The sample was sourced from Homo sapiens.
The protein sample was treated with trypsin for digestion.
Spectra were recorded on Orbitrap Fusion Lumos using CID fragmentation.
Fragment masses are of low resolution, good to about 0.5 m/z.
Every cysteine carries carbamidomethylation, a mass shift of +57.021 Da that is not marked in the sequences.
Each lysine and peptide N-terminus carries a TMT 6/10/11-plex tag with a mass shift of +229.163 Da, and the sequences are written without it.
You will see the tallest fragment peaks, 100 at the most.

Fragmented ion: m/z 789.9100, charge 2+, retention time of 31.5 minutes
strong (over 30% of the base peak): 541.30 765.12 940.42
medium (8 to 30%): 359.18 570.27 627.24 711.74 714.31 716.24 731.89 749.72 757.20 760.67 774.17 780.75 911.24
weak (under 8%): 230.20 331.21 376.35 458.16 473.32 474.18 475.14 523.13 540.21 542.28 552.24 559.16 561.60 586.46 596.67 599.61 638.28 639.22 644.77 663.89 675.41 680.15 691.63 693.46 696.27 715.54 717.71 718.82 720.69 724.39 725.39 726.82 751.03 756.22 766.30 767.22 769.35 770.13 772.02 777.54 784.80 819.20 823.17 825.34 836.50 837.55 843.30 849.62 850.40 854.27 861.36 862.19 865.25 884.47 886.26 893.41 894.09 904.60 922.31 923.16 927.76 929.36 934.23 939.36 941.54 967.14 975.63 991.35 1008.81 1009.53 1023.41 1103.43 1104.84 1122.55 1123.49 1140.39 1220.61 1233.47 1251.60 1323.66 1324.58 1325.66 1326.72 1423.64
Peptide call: EVT[Phospho]PESGPPK (near certain)
PTMs: phosphorylation on T3
Molecular formula: C61[13C]8H114N13[15N]2O24P
Precursor mass error: -3.4 ppm
Bond coverage: 7 of 9
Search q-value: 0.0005
Protein: 28S rRNA (cytosine(4447)-C(5))-methyltransferase (NOP2, P46087)
Position in protein: 193-202
Organism: Homo sapiens
Precursor neutral mass: 1577.805 Da
Peak annotations:
541.30	b3-H3PO4
940.42	y7
780.75	p-H2O++
570.27	y3
714.31	y5
627.24	y4
911.24	b7-H3PO4
359.18	b1 or y1-NH3
1122.55	y9-H3PO4
941.54	y7 isotope
767.22	b5-H3PO4
458.16	b2
865.25	b5
542.28	b3-H3PO4 isotope
991.35	b7-H2O
638.28	b4-H3PO4
934.23	b6-H2O
639.22	b3
1023.41	y8-H3PO4
696.27	y5-H2O
473.32	y2
854.27	b6-H3PO4
843.30	y6
331.21	a1
1123.49	y9-H3PO4 isotope